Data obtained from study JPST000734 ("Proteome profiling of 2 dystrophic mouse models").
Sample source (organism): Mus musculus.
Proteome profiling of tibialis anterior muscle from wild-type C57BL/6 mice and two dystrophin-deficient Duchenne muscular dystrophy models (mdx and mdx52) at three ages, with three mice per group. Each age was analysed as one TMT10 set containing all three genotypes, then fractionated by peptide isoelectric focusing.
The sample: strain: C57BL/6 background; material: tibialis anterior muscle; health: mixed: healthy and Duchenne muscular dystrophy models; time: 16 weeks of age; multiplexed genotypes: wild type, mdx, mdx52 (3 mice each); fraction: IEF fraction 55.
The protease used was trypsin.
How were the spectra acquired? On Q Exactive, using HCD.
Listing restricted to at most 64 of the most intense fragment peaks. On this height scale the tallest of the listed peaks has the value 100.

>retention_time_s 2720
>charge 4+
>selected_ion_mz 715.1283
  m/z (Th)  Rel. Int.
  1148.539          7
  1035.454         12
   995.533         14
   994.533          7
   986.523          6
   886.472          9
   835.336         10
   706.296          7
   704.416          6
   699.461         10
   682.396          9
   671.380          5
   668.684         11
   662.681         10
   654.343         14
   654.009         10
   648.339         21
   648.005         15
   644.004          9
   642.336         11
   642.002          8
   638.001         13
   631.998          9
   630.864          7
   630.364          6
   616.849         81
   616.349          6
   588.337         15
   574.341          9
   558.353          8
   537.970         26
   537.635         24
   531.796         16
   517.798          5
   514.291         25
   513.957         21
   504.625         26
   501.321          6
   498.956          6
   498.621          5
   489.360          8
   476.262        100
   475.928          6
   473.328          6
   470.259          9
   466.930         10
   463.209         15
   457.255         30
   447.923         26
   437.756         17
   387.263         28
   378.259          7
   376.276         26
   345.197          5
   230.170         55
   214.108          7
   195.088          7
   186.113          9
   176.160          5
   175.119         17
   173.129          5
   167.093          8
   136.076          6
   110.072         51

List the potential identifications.
#1 (+229.16)-N(+0.98)GK(+229.16)DSTIGHGLAVLSLEQDC(+57.02)QR [secure]

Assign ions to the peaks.
110.07 → immonium H
167.09 → GH-CO internal
175.12 → y1
195.09 → GH internal
230.17 → cleaved tag
345.20 → b1
437.76 → b4²⁺
457.26 → b9³⁺
463.21 → y3
476.26 → b10³⁺
513.96 → b11³⁺
514.29 → b11³⁺ M+1
531.80 → b6²⁺
537.64 → b12³⁺
537.97 → b12³⁺ M+1
588.34 → b7²⁺
616.85 → b8²⁺
706.30 → y5
835.34 → y6
1035.45 → y8
1148.54 → y9

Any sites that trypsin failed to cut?
Yes, 1: after K3.

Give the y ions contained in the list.
y1, y3, y5, y6, y8 and y9.

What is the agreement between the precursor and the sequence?
The theoretical value, m/z 715.1274, yields a relative error of +1.2 ppm.

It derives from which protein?
Transforming, acidic coiled-coil containing protein 2 (Tacc2, E9Q8T1), residues 752 to 773.